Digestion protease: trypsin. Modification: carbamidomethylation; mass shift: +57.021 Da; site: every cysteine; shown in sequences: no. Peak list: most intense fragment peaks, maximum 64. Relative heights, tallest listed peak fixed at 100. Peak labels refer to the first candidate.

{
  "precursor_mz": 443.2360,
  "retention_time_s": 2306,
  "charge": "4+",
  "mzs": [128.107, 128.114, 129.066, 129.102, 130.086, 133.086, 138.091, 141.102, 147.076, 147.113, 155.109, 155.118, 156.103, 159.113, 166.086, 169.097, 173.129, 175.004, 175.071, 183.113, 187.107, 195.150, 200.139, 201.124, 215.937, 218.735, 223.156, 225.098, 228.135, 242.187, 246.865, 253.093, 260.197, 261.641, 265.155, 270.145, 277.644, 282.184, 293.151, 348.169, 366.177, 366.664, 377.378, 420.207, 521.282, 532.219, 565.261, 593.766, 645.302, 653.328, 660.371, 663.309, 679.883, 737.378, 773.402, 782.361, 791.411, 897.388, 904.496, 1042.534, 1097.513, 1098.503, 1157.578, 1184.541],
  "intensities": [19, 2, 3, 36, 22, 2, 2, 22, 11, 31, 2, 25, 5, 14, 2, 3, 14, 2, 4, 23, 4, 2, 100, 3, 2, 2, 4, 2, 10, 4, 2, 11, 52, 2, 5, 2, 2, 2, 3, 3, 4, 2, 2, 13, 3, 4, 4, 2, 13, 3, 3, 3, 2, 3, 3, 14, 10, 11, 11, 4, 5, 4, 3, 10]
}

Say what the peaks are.
ion	m/z
y1 +K	147.113
y2 +L	260.197
y5 +RED	660.371
y6 +M	791.411
y7 +I	904.496
y8 2+ +H	521.282
b2 +NI	228.135
y1-H2O	129.102
y1-NH3	130.086
y2-H2O	242.187
y6-H2O	773.402
a2	200.139
int SS-CO	147.076
int VS-CO	159.113
int VS-H2O	169.097
int SI-CO	173.129
int SS	175.071
int SI-H2O	183.113
int VS	187.107
int SI	201.124
int DH-CO	225.098
int DH	253.093
int IDH	366.177
int MRED	532.219

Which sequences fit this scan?
#1 NIVSSIDHIMREDLK, probability 0.99

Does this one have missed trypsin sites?
1, located after R11.

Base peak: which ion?
The m/z 200.139 peak is a2, meaning the first 2 residues (NI), charge 1+, minus CO.

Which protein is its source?
RNA polymerase sigma factor RpoD (rpoD, P55993, Helicobacter pylori), residues 584 to 598.

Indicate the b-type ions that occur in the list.
b2.